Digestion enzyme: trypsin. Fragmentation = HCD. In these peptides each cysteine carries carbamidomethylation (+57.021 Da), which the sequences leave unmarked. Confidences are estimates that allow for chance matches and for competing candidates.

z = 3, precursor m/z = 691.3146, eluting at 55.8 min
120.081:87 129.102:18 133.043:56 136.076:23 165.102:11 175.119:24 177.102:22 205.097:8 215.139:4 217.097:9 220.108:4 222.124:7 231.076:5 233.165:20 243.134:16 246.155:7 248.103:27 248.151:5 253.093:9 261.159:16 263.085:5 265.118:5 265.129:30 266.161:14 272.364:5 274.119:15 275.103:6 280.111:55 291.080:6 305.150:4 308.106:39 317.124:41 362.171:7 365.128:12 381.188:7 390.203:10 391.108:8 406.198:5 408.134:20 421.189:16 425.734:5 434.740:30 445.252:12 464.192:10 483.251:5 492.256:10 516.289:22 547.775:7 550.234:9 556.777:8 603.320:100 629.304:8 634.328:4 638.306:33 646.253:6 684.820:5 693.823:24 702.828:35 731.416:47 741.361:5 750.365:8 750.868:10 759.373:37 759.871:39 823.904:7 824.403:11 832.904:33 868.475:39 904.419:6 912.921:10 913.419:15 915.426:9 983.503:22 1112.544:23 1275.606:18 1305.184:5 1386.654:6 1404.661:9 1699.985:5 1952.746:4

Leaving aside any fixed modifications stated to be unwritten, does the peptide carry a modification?
Yes, this peptide has carbamylation on the N-terminus.

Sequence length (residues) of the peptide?
17 residues in total.

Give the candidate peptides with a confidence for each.
(carb)-GFCFLEYEDHKSAAQAR (secure)

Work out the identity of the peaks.
y1 (175.119), y2 (246.155), y4 (445.252), y5 (516.289), y6 (603.320), y7 (731.416), y8 (868.475), y8²⁺ (434.740), y9 (983.503), y9²⁺ (492.256), y10 (1112.544), y10²⁺ (556.777), y11 (1275.606), y11²⁺ (638.306), y12 (1404.661), y12²⁺ (702.828), y13²⁺ (759.373), y14²⁺ (832.904), y15²⁺ (912.921), b2 (248.103), b3 (408.134), y8-H2O²⁺ (425.734), y9-H2O²⁺ (483.251), y10-H2O²⁺ (547.775), y11-H2O²⁺ (629.304), y12-H2O²⁺ (693.823), y13-H2O²⁺ (750.365), y14-H2O²⁺ (823.904), a2 (220.108), internal LE-CO (215.139), internal FL-CO (233.165), internal LE (243.134), internal DH (253.093), internal FL (261.159), internal HK (266.161), internal FC-CO (280.111), internal FC (308.106), internal DHK (381.188), internal FLE (390.203), internal LEY (406.198), internal CFL (421.189), internal CFLE (550.234), F immonium (120.081), C(cam) immonium (133.043), Y immonium (136.076), y13-H2O²⁺ M+1 (750.868), y13²⁺ M+1 (759.871), y14-H2O²⁺ M+1 (824.403), y15²⁺ M+1 (913.419)

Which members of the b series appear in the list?
b2 and b3.